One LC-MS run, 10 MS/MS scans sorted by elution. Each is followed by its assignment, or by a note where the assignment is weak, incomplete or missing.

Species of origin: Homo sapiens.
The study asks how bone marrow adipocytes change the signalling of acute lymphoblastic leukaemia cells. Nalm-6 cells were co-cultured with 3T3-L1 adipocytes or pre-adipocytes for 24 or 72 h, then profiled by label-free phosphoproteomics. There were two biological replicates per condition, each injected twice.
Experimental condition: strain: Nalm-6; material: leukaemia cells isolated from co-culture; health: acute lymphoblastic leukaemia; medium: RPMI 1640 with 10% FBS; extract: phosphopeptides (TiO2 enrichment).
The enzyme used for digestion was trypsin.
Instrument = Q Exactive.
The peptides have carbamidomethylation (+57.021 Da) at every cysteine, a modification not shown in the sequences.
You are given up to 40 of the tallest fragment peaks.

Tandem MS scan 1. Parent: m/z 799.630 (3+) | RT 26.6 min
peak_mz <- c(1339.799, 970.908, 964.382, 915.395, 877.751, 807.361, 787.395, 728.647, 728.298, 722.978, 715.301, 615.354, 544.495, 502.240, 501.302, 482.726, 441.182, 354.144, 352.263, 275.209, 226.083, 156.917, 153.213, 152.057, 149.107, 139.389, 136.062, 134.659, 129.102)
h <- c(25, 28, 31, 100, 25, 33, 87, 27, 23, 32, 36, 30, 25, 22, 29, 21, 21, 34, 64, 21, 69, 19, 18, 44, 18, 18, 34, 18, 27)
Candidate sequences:
- ENQSEGKGS(ph)DS(ph)DSEGDNPEKK	unlikely, 35%
- ENQS(ph)EGKGSDS(ph)DSEGDNPEKK	unlikely, 25%
- ENQS(ph)EGKGS(ph)DSDSEGDNPEKK	unlikely, 20%
- something unlisted	unlikely, 20%
Precursor neutral mass: 2395.868 Da
Annotated peaks under the best match:
y2 +KK	275.21
y4 +PE	501.30
y5 +N	615.35
y7 +GD	787.40
y9++ +SE	502.24
y1-H2O	129.10
y18-H3PO4++	964.38
b2-H2O	226.08
b3-H2O	354.14

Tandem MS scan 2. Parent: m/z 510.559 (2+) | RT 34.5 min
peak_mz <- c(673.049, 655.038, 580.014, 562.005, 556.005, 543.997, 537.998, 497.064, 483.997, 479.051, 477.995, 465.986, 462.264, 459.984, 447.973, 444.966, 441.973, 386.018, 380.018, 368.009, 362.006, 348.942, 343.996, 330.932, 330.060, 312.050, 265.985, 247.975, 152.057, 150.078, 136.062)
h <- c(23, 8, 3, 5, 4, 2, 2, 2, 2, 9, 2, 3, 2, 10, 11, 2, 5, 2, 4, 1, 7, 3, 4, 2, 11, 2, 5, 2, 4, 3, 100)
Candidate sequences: unknown
Precursor neutral mass: 1019.103 Da

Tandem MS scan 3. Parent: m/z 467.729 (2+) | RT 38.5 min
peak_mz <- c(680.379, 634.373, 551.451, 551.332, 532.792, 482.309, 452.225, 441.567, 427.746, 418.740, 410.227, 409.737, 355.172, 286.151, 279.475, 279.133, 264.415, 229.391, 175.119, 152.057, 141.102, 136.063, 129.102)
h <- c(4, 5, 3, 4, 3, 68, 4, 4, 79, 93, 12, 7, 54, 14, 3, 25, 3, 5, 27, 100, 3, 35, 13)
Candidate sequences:
- RES(ph)PPIR	probable, 95%
Species: Homo sapiens; Precursor neutral mass: 933.443 Da
Annotated peaks:
y1 +R	175.12
y4 +PPI	482.31
b2 +RE	286.15
y5-H3PO4	551.33
y6-H3PO4	680.38
b3-H3PO4	355.17
b4-H3PO4	452.23
prec-H3PO4++	418.74

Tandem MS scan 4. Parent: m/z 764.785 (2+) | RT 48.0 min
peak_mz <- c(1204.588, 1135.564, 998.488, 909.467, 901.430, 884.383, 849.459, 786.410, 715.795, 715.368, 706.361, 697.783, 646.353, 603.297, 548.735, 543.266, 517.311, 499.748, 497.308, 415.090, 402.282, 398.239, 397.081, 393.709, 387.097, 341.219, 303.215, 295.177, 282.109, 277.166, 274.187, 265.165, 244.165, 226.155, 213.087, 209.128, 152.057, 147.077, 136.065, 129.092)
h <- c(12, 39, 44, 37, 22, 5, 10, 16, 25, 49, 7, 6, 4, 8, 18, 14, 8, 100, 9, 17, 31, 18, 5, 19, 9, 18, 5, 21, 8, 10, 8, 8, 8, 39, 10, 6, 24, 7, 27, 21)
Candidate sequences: unidentified
Precursor neutral mass: 1527.555 Da

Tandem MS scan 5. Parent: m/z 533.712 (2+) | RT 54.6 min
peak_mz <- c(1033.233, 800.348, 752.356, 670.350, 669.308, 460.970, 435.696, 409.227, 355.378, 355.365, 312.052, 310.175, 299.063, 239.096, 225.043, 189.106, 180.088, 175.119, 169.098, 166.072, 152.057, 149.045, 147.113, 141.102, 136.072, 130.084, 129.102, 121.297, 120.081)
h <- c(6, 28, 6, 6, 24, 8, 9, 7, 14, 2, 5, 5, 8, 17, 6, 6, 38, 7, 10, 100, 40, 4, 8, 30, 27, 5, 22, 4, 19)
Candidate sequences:
- S(ph)VMTEEYK	probable, 90%
Species: Homo sapiens; Precursor neutral mass: 1065.409 Da
Annotated peaks:
y1 +K	147.11
y2 +Y	310.18
y5 +TEE	669.31
y6 +M	800.35
y1-H2O	129.10
y1-NH3	130.08
b2-H3PO4	169.10

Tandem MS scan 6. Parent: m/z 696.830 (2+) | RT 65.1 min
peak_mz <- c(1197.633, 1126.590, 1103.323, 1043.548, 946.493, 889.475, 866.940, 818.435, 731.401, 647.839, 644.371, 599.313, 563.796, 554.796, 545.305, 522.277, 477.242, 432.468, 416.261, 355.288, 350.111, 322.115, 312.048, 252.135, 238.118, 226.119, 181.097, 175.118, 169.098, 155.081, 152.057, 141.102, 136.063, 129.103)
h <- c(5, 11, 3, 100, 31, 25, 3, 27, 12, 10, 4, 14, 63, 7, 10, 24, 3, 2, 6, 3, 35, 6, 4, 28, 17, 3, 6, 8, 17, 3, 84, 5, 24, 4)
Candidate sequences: unknown
Precursor neutral mass: 1391.645 Da

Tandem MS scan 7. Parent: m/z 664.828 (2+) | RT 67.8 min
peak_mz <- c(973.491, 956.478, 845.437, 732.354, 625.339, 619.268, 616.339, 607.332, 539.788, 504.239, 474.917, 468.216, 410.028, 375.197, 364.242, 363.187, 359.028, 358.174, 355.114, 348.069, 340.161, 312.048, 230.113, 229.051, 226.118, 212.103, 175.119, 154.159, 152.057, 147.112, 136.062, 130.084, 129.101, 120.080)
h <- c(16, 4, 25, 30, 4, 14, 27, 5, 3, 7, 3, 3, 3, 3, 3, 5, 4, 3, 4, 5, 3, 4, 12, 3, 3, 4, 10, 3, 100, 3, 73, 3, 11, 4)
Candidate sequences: no reliable match
Precursor neutral mass: 1327.641 Da

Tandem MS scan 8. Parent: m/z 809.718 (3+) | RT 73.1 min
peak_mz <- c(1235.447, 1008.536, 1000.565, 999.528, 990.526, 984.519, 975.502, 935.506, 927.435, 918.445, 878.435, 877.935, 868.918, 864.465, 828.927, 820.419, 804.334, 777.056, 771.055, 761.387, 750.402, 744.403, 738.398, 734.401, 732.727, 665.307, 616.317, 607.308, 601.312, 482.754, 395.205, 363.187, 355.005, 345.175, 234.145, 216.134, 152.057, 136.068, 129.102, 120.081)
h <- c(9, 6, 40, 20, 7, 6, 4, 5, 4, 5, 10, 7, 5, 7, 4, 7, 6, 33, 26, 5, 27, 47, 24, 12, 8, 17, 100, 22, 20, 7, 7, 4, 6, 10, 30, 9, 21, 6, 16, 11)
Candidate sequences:
- GRLPNNSS(ph)RPST(ph)PTINVLESK	unlikely, 35%
- GRLPNNS(ph)SRPST(ph)PTINVLESK	unlikely, 25%
- GRLPNNSS(ph)RPS(ph)TPTINVLESK	unlikely, 15%
- GRLPNNS(ph)SRPS(ph)TPTINVLESK	unlikely, 10%
- something unlisted	unlikely, 15%
Species: Homo sapiens; Precursor neutral mass: 2426.132 Da
Annotated peaks under the best match:
y2 +SK	234.15
y3 +E	363.19
y9	1000.57
y13++	761.39
y1-H2O	129.10
y2-H2O	216.13
y3-H2O	345.18
b9-H3PO4++	482.75
b12-H3PO4++	665.31
b14-H2O++	804.33
b16-H3PO4++	877.94
prec-H3PO4+++	777.06
b16-H3PO4++ M+1	878.44

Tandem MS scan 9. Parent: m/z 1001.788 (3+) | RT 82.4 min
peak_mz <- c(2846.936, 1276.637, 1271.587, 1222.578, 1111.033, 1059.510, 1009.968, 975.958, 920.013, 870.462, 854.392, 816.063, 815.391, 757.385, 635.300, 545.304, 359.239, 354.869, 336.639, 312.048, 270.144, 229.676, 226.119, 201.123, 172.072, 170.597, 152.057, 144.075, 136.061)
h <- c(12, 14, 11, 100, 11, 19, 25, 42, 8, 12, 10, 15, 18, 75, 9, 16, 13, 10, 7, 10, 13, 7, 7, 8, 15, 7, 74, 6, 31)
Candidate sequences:
- LSSSSPGATVS(ph)PSSSDAEYDKLPDADLAR	possible, 55%
- LSSSSPGATVSPSSS(ph)DAEYDKLPDADLAR	unlikely, 10%
- LSSSSPGATVSPS(ph)SSDAEYDKLPDADLAR	unlikely, 10%
- LSSSSPGATVSPSS(ph)SDAEYDKLPDADLAR	unlikely, 10%
Species: Homo sapiens; Precursor neutral mass: 3002.342 Da
Annotated peaks under the best match:
y3 +LAR	359.24
y5 +AD	545.30
y7 +PD	757.39
y8 +L	870.46
y11 +YDK	1276.64
y24++	1271.59
b2 +LS	201.12
y19-H3PO4++	1009.97
y20-H3PO4++	1059.51
y24-H3PO4++	1222.58
b3-H2O	270.14
PGA internal	226.12

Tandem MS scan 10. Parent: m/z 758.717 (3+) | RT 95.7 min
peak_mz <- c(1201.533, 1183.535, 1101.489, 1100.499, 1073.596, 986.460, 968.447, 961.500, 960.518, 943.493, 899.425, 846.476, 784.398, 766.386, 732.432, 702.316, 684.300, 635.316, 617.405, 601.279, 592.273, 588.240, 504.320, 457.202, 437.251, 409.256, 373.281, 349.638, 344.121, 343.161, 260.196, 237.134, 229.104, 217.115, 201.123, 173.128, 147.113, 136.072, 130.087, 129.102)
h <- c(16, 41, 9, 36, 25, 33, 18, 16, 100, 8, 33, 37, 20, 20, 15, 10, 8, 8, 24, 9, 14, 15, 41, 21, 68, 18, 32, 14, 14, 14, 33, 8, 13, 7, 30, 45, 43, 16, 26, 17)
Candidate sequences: unassigned
Precursor neutral mass: 2273.129 Da